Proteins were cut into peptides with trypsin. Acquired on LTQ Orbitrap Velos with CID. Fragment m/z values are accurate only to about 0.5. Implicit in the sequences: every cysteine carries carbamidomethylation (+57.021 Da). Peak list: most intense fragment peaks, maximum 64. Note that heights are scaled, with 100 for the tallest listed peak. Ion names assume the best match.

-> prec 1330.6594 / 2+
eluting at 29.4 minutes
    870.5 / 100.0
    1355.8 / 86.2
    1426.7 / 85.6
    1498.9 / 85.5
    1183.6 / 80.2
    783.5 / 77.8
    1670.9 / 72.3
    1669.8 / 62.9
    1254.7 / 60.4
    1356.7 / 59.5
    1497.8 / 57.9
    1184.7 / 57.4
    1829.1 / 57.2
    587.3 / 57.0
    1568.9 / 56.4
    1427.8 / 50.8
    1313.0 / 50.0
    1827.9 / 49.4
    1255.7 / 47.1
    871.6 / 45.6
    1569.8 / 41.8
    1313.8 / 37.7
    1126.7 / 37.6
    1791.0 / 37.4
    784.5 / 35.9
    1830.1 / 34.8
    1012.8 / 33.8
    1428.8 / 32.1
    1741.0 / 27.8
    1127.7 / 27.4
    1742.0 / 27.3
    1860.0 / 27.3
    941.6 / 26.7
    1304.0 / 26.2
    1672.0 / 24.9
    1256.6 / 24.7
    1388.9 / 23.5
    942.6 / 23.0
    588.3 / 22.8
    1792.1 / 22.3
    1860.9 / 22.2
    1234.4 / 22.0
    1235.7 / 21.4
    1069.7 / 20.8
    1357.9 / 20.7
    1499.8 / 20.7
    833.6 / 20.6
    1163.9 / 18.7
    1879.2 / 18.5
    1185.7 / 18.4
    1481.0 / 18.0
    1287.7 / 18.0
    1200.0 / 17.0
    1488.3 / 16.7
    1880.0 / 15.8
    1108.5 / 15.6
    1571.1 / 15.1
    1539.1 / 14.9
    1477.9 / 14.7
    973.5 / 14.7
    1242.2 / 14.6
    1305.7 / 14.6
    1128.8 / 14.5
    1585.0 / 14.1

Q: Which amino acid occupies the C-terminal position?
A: Arginine, i.e. R.

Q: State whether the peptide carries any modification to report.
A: Nope.

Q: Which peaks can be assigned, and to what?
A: 587.3 = y5+, 783.5 = y7+ +PV, 870.5 = y8+ +S, 941.6 = y9+ +A, 1069.7 = y11+ +GA, 1126.7 = y12+ +G, 1183.6 = y13+ +G, 1254.7 = y14+ +A, 1355.8 = y15+ +T, 1426.7 = y16+ +A, 1497.8 = y17+ +A, 1568.9 = y18+ +A, 1669.8 = y19+ +T, 1741.0 = y20+ +A, 1827.9 = y21+ +S, 833.6 = b8+, 1305.7 = b14+, 1477.9 = b16+ +TA, 1791.0 = b21+, 973.5 = b10-H2O+, 1287.7 = b14-H2O+, 1860.0 = b22-H2O+, 1012.8 = y23++ or y10+, 588.3 = y5+ iso1, 784.5 = y7+ iso1, 871.6 = y8+ iso1, 1127.7 = y12+ iso1, 1184.7 = y13+ iso1, 1255.7 = y14+ iso1, 1356.7 = y15+ iso1, 1427.8 = y16+ iso1, 1569.8 = y18+ iso1, 1670.9 = y19+ iso1, 1742.0 = y20+ iso1, 1792.1 = b21+ iso1, 1829.1 = y21+ iso1, 1860.9 = b22-H2O+ iso1

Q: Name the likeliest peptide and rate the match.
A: FPASSFPVSATAAATAGGGAASPVPDAER
P(correct): 0.99

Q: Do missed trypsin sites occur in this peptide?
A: No missed sites.